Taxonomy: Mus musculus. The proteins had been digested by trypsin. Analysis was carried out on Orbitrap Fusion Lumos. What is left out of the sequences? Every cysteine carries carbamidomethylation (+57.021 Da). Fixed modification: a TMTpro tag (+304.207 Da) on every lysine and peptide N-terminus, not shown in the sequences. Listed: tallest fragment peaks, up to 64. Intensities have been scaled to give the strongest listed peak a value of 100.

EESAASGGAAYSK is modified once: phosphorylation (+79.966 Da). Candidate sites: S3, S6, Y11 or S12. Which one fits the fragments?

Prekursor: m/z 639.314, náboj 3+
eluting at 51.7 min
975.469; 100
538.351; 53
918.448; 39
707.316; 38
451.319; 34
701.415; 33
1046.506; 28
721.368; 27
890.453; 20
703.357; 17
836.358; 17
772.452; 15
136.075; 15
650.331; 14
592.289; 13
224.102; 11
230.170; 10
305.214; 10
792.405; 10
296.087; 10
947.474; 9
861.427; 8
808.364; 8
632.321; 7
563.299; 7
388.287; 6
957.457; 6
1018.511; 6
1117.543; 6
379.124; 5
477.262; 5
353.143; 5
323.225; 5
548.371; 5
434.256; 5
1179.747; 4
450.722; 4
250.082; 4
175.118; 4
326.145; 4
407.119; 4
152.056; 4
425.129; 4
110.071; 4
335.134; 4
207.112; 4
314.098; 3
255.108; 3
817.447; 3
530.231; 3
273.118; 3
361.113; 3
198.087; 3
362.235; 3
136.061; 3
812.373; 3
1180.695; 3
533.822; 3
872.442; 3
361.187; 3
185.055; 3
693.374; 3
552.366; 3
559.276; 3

The site is S6: EESAAS(+79.97)GGAAYSK. Judged by b3 at 650.331, b4 at 721.368 and b5 at 792.405, the fit is to S6 and not to S3. A fit to y3 at 701.415 and y4 at 772.452 is obtained with S6 and not with Y11. Ion evidence (y2 at 538.351, y3 at 701.415 and y4 at 772.452) fits S6, not S12.

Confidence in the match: 99%
Identified fragments: 975.47 = b8-H3PO4 | 538.35 = y2 | 918.45 = b7-H3PO4 | 451.32 = y1 | 701.42 = y3 | 1046.51 = b9-H3PO4 | 721.37 = b4 | 703.36 = b4-H2O | 772.45 = y4 | 136.08 = Imm-Y | 650.33 = b3 | 305.21 = cleaved tag | 792.41 = b5 | 861.43 = b6-H3PO4 | 632.32 = b3-H2O | 563.30 = b2 | 1117.54 = b10-H3PO4 | 434.26 = b1 | 693.37 = a4